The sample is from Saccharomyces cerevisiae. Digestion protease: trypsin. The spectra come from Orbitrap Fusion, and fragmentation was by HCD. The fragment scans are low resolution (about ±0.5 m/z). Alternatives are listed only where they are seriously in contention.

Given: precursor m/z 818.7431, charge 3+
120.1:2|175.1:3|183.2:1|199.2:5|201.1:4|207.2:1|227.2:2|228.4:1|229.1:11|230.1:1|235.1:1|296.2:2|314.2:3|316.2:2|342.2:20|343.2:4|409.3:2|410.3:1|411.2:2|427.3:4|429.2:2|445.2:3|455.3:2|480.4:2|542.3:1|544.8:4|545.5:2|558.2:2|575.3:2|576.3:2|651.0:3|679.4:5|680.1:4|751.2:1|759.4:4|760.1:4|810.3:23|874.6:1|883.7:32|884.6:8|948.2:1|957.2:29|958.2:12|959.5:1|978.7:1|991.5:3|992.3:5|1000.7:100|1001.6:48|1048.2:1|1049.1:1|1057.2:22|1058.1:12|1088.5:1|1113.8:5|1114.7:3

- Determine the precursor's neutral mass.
  It comes to 2453.207 Da, via (m/z − 1.00728) × 3.

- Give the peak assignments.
  175.1 y1 +R | 544.8 y8++ | 651.0 y10++ +PD | 679.4 y11++ +G | 759.4 y12++ +C[Carbamidomethyl] | 810.3 y13++ +T | 883.7 y14++ +F | 957.2 y15++ +F | 1000.7 y16++ +S | 1057.2 y17++ +I | 1113.8 y18++ +L | 229.1 b2 +LD | 342.2 b3 +L | 991.5 y16-H2O++ | 201.1 a2 | 314.2 a3 | 427.3 a4

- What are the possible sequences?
  - LDLISFFTC[Carbamidomethyl]GPDEVREWTIR	very high

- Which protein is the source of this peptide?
  Obg-like ATPase 1 (OLA1, P38219), residues 305 to 324.